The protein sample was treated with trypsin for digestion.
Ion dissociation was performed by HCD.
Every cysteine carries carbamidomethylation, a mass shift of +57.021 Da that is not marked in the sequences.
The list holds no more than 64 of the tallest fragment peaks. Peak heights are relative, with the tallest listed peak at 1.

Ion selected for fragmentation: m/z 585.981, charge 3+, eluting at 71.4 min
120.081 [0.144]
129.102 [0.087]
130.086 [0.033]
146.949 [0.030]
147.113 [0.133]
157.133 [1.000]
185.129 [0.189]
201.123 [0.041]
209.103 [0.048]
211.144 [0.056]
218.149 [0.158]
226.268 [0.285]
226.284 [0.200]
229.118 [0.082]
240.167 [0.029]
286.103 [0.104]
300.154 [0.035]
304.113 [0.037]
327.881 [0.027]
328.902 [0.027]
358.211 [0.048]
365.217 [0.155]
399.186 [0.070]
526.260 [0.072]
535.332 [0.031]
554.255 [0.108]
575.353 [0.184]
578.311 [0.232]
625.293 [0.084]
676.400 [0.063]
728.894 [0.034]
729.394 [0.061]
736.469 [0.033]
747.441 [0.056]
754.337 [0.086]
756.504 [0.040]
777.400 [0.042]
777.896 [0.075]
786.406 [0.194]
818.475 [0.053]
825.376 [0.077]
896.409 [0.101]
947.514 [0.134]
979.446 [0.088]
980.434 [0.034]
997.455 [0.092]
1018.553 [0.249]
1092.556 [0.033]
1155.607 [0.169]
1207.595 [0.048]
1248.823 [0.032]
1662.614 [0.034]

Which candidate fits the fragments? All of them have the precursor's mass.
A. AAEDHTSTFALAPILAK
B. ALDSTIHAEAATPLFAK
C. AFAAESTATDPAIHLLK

Result: B, ALDSTIHAEAATPLFAK. Matched b and y ions per candidate: 2 for A, 15 for B and 1 for C.

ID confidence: confident, 99%
Annotation: 147.11 [y_1 +K]; 218.15 [y_2 +A]; 365.22 [y_3 +F]; 575.35 [y_5 +PL]; 676.40 [y_6 +T]; 747.44 [y_7 +A]; 818.48 [y_8 +A]; 947.51 [y_9 +E]; 1018.55 [y_10 +A]; 1155.61 [y_11 +H]; 578.31 [y_11++]; 728.89 [y_14++ +STI]; 786.41 [y_15++ +D]; 185.13 [b_2 +AL]; 300.15 [b_3 +D]; 129.10 [y_1-H2O]; 130.09 [y_1-NH3]; 201.12 [y_2-NH3]; 777.40 [y_15-H2O++]; 777.90 [y_15-NH3++]; 157.13 [a_2]; 209.10 [HA internal]; 211.14 [PL internal]; 229.12 [LD internal]; 286.10 [DST-H2O internal]; 304.11 [DST internal]; 358.21 [PLF internal]; 120.08 [immonium F]